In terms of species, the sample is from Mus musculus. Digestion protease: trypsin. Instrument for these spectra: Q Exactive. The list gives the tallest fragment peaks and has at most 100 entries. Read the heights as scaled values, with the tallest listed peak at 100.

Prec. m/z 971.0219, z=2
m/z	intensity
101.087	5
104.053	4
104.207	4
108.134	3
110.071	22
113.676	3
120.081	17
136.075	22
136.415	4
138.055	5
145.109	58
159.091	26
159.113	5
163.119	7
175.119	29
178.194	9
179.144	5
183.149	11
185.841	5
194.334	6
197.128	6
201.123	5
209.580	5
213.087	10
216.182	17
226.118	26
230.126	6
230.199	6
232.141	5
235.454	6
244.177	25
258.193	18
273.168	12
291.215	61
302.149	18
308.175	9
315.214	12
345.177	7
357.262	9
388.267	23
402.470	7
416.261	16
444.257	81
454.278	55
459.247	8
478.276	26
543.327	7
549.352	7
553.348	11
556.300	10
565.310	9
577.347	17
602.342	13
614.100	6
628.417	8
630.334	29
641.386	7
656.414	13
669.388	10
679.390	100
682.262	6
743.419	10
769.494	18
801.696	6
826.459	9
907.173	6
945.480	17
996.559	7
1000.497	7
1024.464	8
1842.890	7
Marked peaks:
  120.081 immonium F
  136.075 immonium Y
  145.109 intact tag
  159.091 immonium W
  201.123 internal IS
  216.182 a1
  226.118 internal PQ
  244.177 b1
  291.215 y1
  302.149 internal GFP
  315.214 b2
  416.261 a3
  444.257 b3
  454.278 y2
  556.300 y8^2
  565.310 y3-NH3
  602.342 a4
  630.334 b4
  679.390 y4
  743.419 b5
  826.459 y5
  945.480 b7
  996.559 y7
Match: [+144.1021]-VAEWISDLGFPQYK[+144.1021] - 99%
Modifications: an iTRAQ 4-plex tag on the N-terminus and an iTRAQ 4-plex tag on K14
Formula: C87[13C]6H137N19[15N]2O24
Theoretical neutral mass: 1940.0287 Da
Precursor error: +0.3 ppm
Share of listed intensity explained: 60%
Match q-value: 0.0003
Source protein: Sterile alpha motif domain-containing protein 15 (Samd15, F6XZJ7)
Protein positions: 485-498
Stretches of unproven order: L8-G9, P11-Q12